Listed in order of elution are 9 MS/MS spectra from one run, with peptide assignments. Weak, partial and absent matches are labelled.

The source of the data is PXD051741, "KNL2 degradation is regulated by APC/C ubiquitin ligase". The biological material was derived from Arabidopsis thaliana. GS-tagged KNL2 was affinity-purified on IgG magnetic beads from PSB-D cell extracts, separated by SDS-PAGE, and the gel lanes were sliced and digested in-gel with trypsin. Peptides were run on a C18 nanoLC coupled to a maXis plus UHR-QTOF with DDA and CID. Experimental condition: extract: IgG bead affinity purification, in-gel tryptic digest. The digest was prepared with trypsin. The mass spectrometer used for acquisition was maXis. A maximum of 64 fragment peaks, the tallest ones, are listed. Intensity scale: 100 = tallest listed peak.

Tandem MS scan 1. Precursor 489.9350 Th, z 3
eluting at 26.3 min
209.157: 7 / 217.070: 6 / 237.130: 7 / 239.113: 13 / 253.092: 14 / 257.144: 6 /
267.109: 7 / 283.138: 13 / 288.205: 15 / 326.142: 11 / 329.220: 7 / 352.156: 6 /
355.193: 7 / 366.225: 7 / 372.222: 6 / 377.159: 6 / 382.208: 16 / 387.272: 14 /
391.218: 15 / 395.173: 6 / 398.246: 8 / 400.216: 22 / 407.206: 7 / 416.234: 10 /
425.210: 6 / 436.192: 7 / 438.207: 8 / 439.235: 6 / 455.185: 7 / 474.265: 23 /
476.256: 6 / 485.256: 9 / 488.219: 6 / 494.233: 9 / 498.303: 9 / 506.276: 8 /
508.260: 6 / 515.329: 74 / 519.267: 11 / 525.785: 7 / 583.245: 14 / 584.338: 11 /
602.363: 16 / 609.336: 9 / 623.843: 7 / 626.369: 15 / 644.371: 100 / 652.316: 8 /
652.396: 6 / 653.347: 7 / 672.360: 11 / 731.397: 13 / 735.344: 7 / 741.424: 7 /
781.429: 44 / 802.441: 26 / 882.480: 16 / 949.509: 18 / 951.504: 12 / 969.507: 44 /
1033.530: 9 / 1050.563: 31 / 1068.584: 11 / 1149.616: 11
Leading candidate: DGKVVSTHEQVLR
Probability correct: 99%
Modifications: none
Residues the ladder does not order: D1-K3, L12-R13
Peak identities: 239.11 int. TH, 267.11 int. HE, 283.14 b3-H2O, 288.21 y2, 372.22 a4, 382.21 b4-H2O, 387.27 y3, 391.22 y6++, 400.22 b4, 425.21 int. VSTH, 455.19 int. STHE, 476.26 y8-H2O++, 485.26 y8++, 494.23 int. HEQV, 498.30 y4-NH3, 515.33 y4, 525.79 y9-H2O++, 584.34 y10++, 626.37 y5-H2O, 644.37 y5, 781.43 y6, 882.48 y7, 951.50 y8-H2O, 969.51 y8, 1050.56 y9-H2O, 1068.58 y9, 1149.62 y10-H2O

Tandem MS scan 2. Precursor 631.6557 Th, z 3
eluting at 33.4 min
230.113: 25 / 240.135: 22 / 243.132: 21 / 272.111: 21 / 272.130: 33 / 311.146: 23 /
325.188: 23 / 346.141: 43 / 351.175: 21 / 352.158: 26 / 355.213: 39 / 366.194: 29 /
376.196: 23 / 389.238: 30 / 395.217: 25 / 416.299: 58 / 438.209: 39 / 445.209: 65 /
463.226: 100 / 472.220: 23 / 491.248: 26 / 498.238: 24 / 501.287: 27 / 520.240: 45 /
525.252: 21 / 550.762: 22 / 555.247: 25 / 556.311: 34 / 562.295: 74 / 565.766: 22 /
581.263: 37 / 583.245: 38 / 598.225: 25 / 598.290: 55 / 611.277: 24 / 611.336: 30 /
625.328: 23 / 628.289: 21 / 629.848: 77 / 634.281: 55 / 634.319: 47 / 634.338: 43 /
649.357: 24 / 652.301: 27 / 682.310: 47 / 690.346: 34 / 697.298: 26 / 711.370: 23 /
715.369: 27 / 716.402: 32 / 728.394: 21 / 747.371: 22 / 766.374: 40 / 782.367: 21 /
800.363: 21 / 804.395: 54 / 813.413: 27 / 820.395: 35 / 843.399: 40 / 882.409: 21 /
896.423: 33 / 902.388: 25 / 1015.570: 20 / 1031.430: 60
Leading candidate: VMDVHDGKVVSTHEQVL
Probability correct: 75%
Peak identities: 346.14 b3, 445.21 b4, 491.25 b9++, 625.33 y5, 697.30 b6, 813.41 y7, 882.41 b8

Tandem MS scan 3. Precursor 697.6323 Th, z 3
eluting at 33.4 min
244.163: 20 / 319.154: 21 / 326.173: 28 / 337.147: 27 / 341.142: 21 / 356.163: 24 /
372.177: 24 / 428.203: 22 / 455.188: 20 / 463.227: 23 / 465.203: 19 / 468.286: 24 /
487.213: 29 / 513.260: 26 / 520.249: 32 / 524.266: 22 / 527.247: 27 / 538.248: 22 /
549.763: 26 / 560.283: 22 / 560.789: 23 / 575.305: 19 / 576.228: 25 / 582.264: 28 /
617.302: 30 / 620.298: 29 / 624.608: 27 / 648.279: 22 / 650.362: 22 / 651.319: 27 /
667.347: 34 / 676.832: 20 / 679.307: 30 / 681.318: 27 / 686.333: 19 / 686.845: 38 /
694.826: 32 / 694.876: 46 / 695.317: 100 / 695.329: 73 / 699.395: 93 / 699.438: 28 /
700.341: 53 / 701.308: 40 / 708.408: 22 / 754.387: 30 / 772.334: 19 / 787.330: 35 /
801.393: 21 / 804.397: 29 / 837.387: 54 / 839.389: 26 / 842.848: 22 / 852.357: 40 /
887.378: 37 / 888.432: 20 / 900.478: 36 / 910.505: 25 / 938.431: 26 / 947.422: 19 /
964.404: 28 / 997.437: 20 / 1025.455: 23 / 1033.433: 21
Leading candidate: YGPAEYDYGHTGYGPSGGSR
Probability correct: 99%
Modifications: none
Residues the ladder does not order: G2-P3, A4-E5, Y6-D7, Y8-G9, G12-Y13, S16-R20
Peak identities: 463.23 y5, 538.25 y11++, 560.28 y6, 617.30 y7, 648.28 y13++, 787.33 y15++, 837.39 y9, 842.85 y16-H2O++, 887.38 y17++, 938.43 y10, 964.40 y19++

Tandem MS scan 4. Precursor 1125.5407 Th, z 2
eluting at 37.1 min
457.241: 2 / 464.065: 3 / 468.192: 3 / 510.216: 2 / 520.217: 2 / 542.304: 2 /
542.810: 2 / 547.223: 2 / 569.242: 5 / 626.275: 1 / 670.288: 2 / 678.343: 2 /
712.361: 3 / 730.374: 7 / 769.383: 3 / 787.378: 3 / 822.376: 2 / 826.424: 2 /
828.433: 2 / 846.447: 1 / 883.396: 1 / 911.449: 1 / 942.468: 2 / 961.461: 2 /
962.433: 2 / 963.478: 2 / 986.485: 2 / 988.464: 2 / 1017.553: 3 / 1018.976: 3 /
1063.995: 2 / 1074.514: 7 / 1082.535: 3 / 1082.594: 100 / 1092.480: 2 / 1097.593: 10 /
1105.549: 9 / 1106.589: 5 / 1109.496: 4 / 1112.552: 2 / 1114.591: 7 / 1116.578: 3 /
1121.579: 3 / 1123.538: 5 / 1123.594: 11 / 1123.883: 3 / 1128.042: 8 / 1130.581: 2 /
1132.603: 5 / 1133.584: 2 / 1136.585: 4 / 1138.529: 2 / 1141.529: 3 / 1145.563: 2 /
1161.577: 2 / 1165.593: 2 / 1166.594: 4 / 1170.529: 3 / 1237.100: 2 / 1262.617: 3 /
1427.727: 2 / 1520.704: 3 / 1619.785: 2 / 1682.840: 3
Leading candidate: ATGGGLSSVGGGSSTIKYTTTSSSS
Probability correct: 90%
Modifications: none
Residues the ladder does not order: A1-L6, G10-S13, S14-T15, K17-Y18
Peak identities: 457.24 b6, 468.19 y5, 569.24 y6, 670.29 y7, 712.36 b9-H2O, 730.37 b9, 769.38 b10-H2O, 942.47 b21++, 961.46 y9, 988.46 b13, 1064.00 b24-H2O++, 1074.51 y10, 1262.62 y12, 1520.70 y16, 1619.79 y17

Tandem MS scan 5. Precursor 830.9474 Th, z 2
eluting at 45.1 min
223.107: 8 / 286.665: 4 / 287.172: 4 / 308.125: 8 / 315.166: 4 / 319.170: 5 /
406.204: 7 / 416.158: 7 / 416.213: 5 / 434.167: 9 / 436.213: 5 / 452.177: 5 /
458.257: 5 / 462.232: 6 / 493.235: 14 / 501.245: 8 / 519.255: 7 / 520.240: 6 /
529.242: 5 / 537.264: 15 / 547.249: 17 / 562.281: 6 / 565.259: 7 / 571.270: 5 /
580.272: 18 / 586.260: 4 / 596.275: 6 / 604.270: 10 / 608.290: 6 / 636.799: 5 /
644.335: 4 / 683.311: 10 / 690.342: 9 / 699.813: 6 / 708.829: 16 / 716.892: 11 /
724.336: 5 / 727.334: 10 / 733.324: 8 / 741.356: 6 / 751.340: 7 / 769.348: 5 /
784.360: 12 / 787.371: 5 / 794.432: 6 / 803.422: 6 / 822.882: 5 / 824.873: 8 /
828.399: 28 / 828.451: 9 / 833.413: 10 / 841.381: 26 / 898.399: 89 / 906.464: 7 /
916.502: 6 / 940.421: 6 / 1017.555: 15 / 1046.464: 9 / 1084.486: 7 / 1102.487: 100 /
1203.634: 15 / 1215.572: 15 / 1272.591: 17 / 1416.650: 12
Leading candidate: LDTKWTLLQEQGTK
Probability correct: 90%
Modifications: none
Residues the ladder does not order: L1-D2, T3-K4, E10-K14
Peak identities: 287.17 y3-H2O, 416.21 y4-NH3, 458.26 b4, 562.28 y5, 644.34 b5, 690.34 y6, 716.89 y12++, 803.42 y7, 916.50 y8, 1017.56 y9, 1203.63 y10

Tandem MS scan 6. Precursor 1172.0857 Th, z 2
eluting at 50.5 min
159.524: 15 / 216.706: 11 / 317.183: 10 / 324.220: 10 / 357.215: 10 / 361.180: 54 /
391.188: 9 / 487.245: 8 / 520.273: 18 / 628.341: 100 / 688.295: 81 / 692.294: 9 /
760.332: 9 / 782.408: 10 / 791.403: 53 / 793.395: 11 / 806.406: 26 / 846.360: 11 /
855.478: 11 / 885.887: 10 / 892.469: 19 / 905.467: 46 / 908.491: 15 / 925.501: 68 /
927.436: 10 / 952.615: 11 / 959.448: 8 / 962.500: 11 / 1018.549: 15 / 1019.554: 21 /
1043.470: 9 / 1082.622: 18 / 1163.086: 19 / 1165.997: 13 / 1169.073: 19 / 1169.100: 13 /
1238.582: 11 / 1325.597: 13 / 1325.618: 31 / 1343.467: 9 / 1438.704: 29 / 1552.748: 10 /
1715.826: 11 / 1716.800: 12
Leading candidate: KDLYGN(+0.98)IVLSGGTTM(+15.99)FPGIADR at M+1
Probability correct: 80%
Peak identities: 357.22 b3, 361.18 y3, 520.27 b4, 628.34 y6, 1163.09 prec-NH3++, 1238.58 y12, 1325.62 y13, 1438.70 y14

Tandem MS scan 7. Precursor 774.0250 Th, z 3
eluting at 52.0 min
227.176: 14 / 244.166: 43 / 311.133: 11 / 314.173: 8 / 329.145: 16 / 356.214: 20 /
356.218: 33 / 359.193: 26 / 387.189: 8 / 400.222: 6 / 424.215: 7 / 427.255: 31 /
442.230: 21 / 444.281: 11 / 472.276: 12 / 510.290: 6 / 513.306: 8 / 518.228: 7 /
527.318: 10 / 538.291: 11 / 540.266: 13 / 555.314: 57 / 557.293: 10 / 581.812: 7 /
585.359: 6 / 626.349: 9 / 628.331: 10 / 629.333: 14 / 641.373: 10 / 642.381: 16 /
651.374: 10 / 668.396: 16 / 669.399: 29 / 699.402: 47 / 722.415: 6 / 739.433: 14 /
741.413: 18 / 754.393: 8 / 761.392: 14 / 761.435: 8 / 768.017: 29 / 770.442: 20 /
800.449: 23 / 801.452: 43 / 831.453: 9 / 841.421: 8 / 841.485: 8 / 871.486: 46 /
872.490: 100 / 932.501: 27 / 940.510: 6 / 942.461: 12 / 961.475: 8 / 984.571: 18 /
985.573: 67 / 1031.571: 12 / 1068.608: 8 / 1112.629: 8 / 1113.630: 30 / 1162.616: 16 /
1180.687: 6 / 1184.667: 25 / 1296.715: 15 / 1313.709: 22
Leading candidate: WDDMEKIWHHTFYNELR
Probability correct: 60%
Peak identities: 400.22 y3-NH3, 540.27 y8++, 768.02 prec-H2O+++, 841.42 y6, 942.46 y7

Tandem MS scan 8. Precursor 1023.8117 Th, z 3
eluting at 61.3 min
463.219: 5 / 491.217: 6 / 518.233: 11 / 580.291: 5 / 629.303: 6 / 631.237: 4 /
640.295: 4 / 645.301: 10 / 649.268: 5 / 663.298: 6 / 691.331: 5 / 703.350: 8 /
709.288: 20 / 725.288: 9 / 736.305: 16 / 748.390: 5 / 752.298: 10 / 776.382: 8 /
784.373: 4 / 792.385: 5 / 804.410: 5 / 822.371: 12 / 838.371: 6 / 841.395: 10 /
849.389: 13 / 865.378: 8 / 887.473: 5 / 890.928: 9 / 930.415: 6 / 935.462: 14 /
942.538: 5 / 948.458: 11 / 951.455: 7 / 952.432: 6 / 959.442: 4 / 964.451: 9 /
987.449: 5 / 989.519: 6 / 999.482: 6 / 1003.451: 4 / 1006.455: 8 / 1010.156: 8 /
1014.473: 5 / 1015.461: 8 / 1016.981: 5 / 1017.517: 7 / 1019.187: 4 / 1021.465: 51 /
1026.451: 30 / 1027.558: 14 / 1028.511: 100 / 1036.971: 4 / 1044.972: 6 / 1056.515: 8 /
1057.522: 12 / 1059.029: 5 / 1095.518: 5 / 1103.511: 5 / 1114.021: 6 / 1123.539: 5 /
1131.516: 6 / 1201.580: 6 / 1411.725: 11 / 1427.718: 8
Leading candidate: VLYDAELSQM(+15.99)Q(+0.98)THVSDTSVVLSMDNNR
Probability correct: 40%
Other possibilities: VLYDAELSQ(+0.98)M(+15.99)QTHVSDTSVVLSMDNNR [20%]; VLYDAELSQM(+15.99)QTHVSDTSVVLSMDNNR at M+1 [20%]
Peak identities for the first candidate: 518.23 y4, 649.27 y5, 691.33 b6, 736.31 y6, 804.41 b7, 849.39 y7, 948.46 y8

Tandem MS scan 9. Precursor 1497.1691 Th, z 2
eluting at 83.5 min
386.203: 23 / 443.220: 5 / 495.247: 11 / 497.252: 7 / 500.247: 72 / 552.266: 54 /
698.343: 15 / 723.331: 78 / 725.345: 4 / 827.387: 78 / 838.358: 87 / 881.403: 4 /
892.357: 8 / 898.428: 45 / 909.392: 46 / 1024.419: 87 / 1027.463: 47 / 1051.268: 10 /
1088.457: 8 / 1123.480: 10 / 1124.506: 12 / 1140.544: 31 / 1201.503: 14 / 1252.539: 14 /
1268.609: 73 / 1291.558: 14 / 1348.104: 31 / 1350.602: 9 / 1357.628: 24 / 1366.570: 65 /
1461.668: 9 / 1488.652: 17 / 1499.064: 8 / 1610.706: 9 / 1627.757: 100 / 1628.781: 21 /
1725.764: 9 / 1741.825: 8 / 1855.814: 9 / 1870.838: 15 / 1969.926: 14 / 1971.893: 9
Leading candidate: SLGQNPTEAELQDMINEVDADGNGTIDF
Probability correct: 99%
Modifications: none
Residues the ladder does not order: S1-Q4, P6-T7, M14-I15, G22-N23, T25-F28
Peak identities: 386.20 b4, 495.25 y4, 500.25 b5, 552.27 y5, 698.34 b7, 723.33 y7, 827.39 b8, 838.36 y8, 881.40 b9-NH3, 892.36 y9-NH3, 898.43 b9, 909.39 y9, 1024.42 y10, 1027.46 b10, 1123.48 y11, 1140.54 b11, 1252.54 y12, 1268.61 b12, 1366.57 y13, 1461.67 y14-H2O, 1488.65 prec-NH3++, 1610.71 y15, 1627.76 b15, 1741.83 b16, 1870.84 b17, 1969.93 b18